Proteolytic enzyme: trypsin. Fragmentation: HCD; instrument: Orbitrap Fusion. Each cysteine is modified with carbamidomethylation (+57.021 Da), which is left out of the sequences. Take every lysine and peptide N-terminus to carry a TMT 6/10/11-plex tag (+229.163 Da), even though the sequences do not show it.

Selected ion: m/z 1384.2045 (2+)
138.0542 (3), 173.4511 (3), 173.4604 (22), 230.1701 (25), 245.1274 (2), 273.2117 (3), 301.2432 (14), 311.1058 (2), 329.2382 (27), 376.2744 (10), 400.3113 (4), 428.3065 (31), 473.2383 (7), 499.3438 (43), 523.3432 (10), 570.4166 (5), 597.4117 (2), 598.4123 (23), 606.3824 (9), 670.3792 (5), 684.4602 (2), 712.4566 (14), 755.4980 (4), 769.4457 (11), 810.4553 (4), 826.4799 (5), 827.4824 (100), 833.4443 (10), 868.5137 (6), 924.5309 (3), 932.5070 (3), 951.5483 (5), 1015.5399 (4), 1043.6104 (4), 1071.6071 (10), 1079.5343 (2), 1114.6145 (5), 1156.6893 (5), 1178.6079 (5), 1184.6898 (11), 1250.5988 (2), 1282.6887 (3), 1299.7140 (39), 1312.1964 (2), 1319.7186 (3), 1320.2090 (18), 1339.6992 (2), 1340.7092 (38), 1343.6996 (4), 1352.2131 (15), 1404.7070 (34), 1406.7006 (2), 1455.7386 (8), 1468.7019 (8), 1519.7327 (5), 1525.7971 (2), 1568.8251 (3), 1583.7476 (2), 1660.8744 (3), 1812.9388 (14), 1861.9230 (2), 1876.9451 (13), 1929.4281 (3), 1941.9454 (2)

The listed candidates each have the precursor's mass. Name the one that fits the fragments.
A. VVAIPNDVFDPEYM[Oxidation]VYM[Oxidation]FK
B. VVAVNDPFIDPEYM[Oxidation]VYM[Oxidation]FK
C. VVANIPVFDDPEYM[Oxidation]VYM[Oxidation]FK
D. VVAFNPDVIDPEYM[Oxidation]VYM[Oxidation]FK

Option B.

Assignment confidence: very high
Peak assignments:
376.2744 y1
523.3432 y2
670.3792 y3
833.4443 y4
932.5070 y5
1079.5343 y6
1468.7019 y9
1583.7476 y10
329.2382 b1
428.3065 b2
499.3438 b3
598.4123 b4
712.4566 b5
827.4824 b6
924.5309 b7
1071.6071 b8
1184.6898 b9
1299.7140 b10
1525.7971 b12
606.3824 y3-CH4SO
769.4457 y4-CH4SO
868.5137 y5-CH4SO
1178.6079 y7-CH4SO
1404.7070 y9-CH4SO
1519.7327 y10-CH4SO
1876.9451 y13-CH4SO
810.4553 b6-NH3
1282.6887 b10-NH3
301.2432 a1
400.3113 a2
570.4166 a4
684.4602 a5
1043.6104 a8
1156.6893 a9
1352.2131 precursor-CH4SO++
245.1274 int(PF)
311.1058 int(YM[Oxidation])
473.2383 int(DPFI)
230.1701 whole tag